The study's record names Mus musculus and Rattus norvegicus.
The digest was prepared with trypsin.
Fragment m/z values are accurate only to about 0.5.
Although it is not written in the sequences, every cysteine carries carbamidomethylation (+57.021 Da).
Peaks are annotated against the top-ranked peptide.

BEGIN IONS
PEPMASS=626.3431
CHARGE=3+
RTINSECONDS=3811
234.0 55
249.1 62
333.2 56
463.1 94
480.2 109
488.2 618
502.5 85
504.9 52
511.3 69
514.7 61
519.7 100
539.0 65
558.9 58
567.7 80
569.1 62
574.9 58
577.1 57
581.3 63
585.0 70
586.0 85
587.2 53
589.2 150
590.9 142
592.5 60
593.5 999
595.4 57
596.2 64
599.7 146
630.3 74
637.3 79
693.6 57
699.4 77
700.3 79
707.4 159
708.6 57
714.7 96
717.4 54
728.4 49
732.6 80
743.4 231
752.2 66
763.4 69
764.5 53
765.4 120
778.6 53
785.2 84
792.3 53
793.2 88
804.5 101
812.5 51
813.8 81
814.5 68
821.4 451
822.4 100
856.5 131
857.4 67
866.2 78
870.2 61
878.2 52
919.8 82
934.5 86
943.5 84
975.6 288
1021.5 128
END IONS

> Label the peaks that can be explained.
234.0 y2 +SK, 480.2 y4 +M[Oxidation]V, 593.5 y5 +L, 707.4 y6 +N, 821.4 y7 +N, 934.5 y8 +L, 1021.5 y9 +S, 511.3 y9(2+), 567.7 y10(2+) +L, 630.3 b6, 743.4 b7 +I, 856.5 b8 +L, 943.5 b9 +S, 586.0 b11(2+) +LN, 699.4 b13(2+) +NL, 463.1 y4-17 or b9-18(2+), 708.6 y6 isotope, 857.4 b8 isotope

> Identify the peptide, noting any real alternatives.
#1 FKGPAEILSLNNLM[Oxidation]VSK: 99%

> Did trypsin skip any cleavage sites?
1 left uncut: after K2.

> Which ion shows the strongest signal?
The peak at m/z 593.5 belongs to y5, i.e. the last 5 residues (LMVSK), charge 1+.